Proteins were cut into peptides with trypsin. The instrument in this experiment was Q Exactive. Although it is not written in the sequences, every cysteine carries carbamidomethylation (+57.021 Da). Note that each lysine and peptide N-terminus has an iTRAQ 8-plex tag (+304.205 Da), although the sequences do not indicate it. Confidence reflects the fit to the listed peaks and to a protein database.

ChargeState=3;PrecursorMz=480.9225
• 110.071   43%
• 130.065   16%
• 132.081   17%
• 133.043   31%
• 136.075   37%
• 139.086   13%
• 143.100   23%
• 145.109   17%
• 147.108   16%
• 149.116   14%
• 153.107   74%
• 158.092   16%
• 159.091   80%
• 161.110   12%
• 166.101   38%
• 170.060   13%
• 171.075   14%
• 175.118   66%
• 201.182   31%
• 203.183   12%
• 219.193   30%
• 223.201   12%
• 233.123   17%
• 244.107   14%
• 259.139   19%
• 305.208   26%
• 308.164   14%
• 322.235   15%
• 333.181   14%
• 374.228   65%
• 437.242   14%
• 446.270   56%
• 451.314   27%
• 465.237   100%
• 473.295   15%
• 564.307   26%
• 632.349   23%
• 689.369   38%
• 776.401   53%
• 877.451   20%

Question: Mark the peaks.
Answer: 175.118 [y(1)] | 446.270 [y(4)] | 632.349 [y(5)] | 689.369 [y(6)] | 776.401 [y(7)] | 877.451 [y(8)] | 465.237 [b(1)] | 564.307 [b(2)] | 158.092 [y(1)-NH3] | 259.139 [y(2)-NH3] | 308.164 [y(5)-NH3 2+] | 437.242 [a(1)] | 244.107 [internal GW] | 133.043 [imm C(cam)] | 159.091 [imm W]

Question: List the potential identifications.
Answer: CVTSGWGLTR, probability 0.99